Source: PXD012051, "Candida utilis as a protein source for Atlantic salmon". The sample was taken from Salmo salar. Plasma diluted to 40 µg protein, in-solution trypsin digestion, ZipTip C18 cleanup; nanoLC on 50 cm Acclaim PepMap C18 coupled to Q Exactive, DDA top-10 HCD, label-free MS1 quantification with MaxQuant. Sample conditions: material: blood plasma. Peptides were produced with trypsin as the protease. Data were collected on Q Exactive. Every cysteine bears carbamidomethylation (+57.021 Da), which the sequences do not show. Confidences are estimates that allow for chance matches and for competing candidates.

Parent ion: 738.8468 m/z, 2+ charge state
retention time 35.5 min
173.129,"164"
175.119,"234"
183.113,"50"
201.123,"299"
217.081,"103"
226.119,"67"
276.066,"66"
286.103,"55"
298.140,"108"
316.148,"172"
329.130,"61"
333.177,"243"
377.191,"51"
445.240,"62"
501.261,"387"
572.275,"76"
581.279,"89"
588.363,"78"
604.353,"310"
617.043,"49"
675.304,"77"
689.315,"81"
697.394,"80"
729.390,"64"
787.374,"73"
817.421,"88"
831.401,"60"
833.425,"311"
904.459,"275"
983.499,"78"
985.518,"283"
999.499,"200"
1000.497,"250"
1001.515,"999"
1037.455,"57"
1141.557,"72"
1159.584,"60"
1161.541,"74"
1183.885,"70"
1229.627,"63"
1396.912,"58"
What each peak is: 175.119 -> y1; 377.191 -> y2; 604.353 -> y4; 833.425 -> y7; 904.459 -> y8; 1001.515 -> y9; 501.261 -> y9^2; 1161.541 -> y10; 581.279 -> y10^2; 689.315 -> y12^2; 201.123 -> b2; 316.148 -> b3; 983.499 -> y9-H2O; 572.275 -> y10-H2O^2; 183.113 -> b2-H2O; 298.140 -> b3-H2O; 173.129 -> a2; 217.081 -> int. TD; 226.119 -> int. PAG; 276.066 -> int. DC; 329.130 -> int. CPA
Assignment: VTDCPAGGDKVW[Oxidation]R
Probability correct: 0.90
Species: Salmo salar
Measured neutral mass: 1475.679 Da
Order not fixed by the main ion series: G7-D9, K10-V11